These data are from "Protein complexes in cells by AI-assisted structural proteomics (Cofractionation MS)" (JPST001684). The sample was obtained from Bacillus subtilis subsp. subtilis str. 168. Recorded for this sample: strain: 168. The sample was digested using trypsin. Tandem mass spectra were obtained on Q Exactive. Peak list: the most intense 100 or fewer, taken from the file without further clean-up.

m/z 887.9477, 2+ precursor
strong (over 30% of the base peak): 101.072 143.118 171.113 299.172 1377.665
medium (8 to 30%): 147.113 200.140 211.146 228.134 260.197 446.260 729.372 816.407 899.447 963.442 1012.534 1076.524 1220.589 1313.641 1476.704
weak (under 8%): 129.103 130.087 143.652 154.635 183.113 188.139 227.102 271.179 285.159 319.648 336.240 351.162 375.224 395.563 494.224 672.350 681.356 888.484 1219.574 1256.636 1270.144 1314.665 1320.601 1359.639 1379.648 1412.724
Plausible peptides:
1. GIQVGTE[Methyl]IM[Oxidation]SGPEADIK: probable
Molecular formula: C75H127N19O28S | Precursor error: -0.6 ppm | Matched intensity: 82% | Backbone bonds with an ion: 13 of 16 | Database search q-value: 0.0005 | Source protein: Large ribosomal subunit protein uL2 (rplB, P42919) | Protein's organism: Bacillus subtilis | Measured neutral mass: 1773.881 Da
Peak labels:
- 101.072: immonium Q
- 129.103: y(1)-H2O
- 130.087: y(1)-NH3
- 143.118: a(2)
- 147.113: y(1)
- 171.113: b(2)
- 200.140: internal QV-CO
- 227.102: internal PE
- 228.134: internal QV
- 260.197: y(2)
- 271.179: a(3)
- 299.172: b(3)
- 375.224: y(3)
- 446.260: y(4)
- 672.350: y(6)
- 681.356: b(7)-H2O
- 729.372: y(7)
- 816.407: y(8)
- 899.447: y(9)-CH4SO
- 963.442: y(9)
- 1012.534: y(10)-CH4SO
- 1076.524: y(10)
- 1219.574: y(11)
- 1256.636: y(12)-CH4SO
- 1359.639: y(13)-H2O
- 1377.665: y(13)
- 1412.724: y(14)-CH4SO
- 1476.704: y(14)